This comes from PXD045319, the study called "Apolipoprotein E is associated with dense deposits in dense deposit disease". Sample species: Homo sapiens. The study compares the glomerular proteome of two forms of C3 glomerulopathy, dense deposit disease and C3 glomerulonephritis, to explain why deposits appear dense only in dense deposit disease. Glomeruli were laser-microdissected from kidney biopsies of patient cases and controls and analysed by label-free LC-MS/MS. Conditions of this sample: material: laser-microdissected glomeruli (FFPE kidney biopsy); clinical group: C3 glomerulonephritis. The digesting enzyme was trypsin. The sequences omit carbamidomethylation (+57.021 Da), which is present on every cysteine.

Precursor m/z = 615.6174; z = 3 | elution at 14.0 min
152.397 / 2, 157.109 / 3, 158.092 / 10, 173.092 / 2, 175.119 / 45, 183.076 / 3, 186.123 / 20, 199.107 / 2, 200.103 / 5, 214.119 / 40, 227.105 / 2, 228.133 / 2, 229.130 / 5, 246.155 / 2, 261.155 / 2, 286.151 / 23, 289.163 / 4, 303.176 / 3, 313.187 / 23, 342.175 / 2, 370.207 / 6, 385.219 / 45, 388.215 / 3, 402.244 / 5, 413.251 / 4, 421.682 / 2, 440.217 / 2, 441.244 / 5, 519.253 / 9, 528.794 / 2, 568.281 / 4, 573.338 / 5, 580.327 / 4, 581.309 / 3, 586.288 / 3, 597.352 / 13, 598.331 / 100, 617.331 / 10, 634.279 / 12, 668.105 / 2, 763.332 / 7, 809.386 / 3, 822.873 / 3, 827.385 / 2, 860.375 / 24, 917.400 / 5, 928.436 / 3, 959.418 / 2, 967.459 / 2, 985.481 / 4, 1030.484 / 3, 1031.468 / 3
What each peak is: y1-H2O at 157.109, y1-NH3 at 158.092, a2 at 173.092, y1 at 175.119, b2-H2O at 183.076, y3 at 289.163, b6 2+ at 342.175, y8-H2O 2+ at 421.682, b4-H2O at 440.217, y5 at 519.253, b5-H2O at 568.281, b5 at 586.288, y6 at 634.279, y7 at 763.332, b8-H2O at 809.386, y16 2+ at 822.873, b8 at 827.385, y8 at 860.375, y9 at 917.400, b9 at 928.436, b10-H2O at 967.459, b10 at 985.481
Best candidate: EATRQPSGTGPEDTEGGR
Match probability: 0.99
Modified residues: none | Elemental formula: C72H117N25O32 | Error: +0.4 ppm | Share of listed intensity explained: 31% | Bond coverage: 11 of 17 | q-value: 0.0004 | Protein match: Microtubule-associated protein tau (MAPT, P10636) | Protein positions: 165-182 | Precursor neutral mass: 1843.830 Da | Stretches of unproven order: E1-A2, T3-Q5, S7-G8, T14-E15